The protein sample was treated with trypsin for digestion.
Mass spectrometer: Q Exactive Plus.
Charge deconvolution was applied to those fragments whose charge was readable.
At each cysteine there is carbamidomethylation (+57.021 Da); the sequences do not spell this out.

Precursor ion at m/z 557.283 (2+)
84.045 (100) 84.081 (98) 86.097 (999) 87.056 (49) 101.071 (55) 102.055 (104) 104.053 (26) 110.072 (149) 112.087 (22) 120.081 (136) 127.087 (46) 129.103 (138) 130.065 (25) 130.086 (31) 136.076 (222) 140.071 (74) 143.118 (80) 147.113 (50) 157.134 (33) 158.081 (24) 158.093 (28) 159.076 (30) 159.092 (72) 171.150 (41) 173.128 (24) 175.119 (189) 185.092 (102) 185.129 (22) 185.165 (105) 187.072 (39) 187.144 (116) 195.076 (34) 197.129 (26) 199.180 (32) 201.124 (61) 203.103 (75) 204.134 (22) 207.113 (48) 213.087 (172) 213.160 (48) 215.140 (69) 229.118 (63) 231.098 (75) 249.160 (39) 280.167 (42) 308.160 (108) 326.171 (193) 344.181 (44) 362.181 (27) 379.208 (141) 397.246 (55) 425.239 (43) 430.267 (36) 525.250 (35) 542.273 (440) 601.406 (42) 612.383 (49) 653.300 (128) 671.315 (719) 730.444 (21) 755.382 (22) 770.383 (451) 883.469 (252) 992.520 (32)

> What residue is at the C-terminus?
Arginine [R].

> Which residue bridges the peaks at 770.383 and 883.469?
The step is 113.086; leucine or isoleucine (L/I) has residue mass 113.084 and matches it.

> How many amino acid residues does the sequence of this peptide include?
9 amino acid residues.

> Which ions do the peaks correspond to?
175.12	y1
379.21	y3
542.27	y4
671.32	y5
770.38	y6
883.47	y7
231.10	b2
344.18	b3
158.09	y1-17
362.18	y3-17
525.25	y4-17
653.30	y5-18
213.09	b2-18
326.17	b3-18
425.24	b4-18
102.06	a1
203.10	a2
185.17	internal-LV-28
187.14	internal-TL-28
197.13	internal-TL-18
201.12	internal-VE-28
213.16	internal-LV
215.14	internal-TL
229.12	internal-VE
84.05	immonium E-18
86.10	immonium L/I
112.09	immonium R-17
120.08	immonium F
136.08	immonium Y

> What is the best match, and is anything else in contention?
ETLVEYGFR [99%]

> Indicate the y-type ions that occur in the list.
y1, y3, y4, y5, y6 and y7.

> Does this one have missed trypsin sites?
It has none.

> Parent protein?
UvrABC system protein B (uvrB, A0A4Q2EBU2), residues 359 to 367; it is shared, with other genes numbering 1.

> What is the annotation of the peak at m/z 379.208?
The annotation at m/z 379.208 is y3, which stands for the last 3 residues (GFR), charge 1+.